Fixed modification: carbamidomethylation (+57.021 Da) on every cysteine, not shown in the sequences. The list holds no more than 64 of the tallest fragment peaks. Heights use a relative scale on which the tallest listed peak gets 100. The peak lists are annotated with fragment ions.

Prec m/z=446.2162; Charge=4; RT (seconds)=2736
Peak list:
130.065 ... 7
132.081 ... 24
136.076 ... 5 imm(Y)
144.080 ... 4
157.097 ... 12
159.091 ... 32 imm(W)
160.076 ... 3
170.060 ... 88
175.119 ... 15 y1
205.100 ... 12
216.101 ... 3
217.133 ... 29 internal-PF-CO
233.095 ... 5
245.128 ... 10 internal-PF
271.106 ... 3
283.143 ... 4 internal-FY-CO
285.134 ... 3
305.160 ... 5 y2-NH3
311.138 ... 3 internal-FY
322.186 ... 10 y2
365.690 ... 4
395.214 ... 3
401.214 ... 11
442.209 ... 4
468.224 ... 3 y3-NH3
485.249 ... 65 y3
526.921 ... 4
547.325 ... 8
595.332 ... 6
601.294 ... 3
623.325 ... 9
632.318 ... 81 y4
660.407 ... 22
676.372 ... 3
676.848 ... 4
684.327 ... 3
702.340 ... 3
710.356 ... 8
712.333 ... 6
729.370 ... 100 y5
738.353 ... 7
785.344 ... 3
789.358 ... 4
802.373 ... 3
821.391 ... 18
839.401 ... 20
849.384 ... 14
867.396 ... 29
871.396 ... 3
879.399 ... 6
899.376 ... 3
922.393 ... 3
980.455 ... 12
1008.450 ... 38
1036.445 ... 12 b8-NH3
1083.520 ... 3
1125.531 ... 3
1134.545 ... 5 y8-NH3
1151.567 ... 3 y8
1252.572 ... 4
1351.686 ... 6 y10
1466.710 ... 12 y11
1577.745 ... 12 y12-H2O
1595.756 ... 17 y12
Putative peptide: WEDSIREHPFYFR
Match probability: 99%
Error: +2.0 ppm; Matched intensity: 50%; Bonds covered: 9 of 12; Source protein: NMDA receptor-regulated protein 1 (SMACR_03026, A0A8S8ZTY5); Location: 541-553; Species: Sordaria macrospora; Measured neutral mass: 1780.836 Da; Residues whose order the peaks leave open: S4-I5, R6-H8

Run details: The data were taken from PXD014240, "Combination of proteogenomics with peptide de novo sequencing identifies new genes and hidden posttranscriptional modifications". Material from Sordaria macrospora was analysed. The digesting enzyme was trypsin.